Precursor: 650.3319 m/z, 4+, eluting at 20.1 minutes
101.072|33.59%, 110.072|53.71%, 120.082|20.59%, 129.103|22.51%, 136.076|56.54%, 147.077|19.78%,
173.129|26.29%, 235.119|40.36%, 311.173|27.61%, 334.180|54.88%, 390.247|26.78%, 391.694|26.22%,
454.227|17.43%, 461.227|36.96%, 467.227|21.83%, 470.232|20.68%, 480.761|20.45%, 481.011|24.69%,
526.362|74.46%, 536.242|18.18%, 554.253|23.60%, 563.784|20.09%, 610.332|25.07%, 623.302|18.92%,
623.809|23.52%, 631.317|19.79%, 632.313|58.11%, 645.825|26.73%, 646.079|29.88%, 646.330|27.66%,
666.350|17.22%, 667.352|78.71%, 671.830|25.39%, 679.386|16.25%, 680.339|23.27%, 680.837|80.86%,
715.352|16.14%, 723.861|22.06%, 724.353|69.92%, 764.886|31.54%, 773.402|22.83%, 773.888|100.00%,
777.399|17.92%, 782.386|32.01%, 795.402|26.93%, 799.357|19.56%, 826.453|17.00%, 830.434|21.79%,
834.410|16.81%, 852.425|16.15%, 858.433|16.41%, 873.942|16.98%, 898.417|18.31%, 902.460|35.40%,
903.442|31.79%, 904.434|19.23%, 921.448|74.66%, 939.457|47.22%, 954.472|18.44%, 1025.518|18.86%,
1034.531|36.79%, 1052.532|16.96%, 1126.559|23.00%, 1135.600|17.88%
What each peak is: 390.25 (y3 +SRK), 610.33 (y5 +GY), 782.39 (y7 +N(+0.98)G), 391.69 (y7++), 954.47 (y9 +AT), 1025.52 (y10 +A), 1126.56 (y11 +T), 563.78 (y11++), 632.31 (y12++ +H), 680.84 (y13++ +P), 454.23 (y13+++), 724.35 (y14++ +S), 773.89 (y15++ +V), 830.43 (y16++ +I), 873.94 (y17++ +S), 902.46 (y18++ +G), 467.23 (b4), 554.25 (b5 +S), 667.35 (b6 +I), 334.18 (b6++), 795.40 (b7 +Q), 852.43 (b8 +G), 939.46 (b9 +S), 470.23 (b9++), 1052.53 (b10 +I), 858.43 (b17++), 129.10 (y1-H2O), 623.30 (y12-H2O++), 671.83 (y13-H2O++), 715.35 (y14-H2O++), 764.89 (y15-H2O++), 536.24 (b5-H2O), 777.40 (b7-H2O), 834.41 (b8-H2O), 921.45 (b9-H2O), 461.23 (b9-H2O++), 1034.53 (b10-H2O), 645.83 (precursor-H2O++++), 646.08 (precursor-NH3++++), 235.12 (int. PH), 101.07 (Q immonium), 110.07 (H immonium), 136.08 (Y immonium), 623.81 (y12-H2O++ 13C), 646.33 (precursor-NH3++++ 13C)
Best candidate: ESIHSIQGSIVSPHTAATN(+0.98)GGYSRK
Match probability: 0.99
Alternatives: none in contention
Modified residues: deamidation on N19 | Formula: C110H176N34O39 | Cleavages seen: 17 of 24 | From protein: Cilia- and flagella-associated protein 276 (Cfap276, Q9DAD0) | Order not fixed by the main ion series: E1-H4, N19-G20, G21-Y22, S23-K25

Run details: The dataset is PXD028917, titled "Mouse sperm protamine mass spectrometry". The analysed material came from Mus musculus. Sample details: material: sperm; extract: acid-extracted protein, gel band of protamine 1 and 2. The protein sample was treated with trypsin for digestion. The experiment used Q Exactive as its mass spectrometer.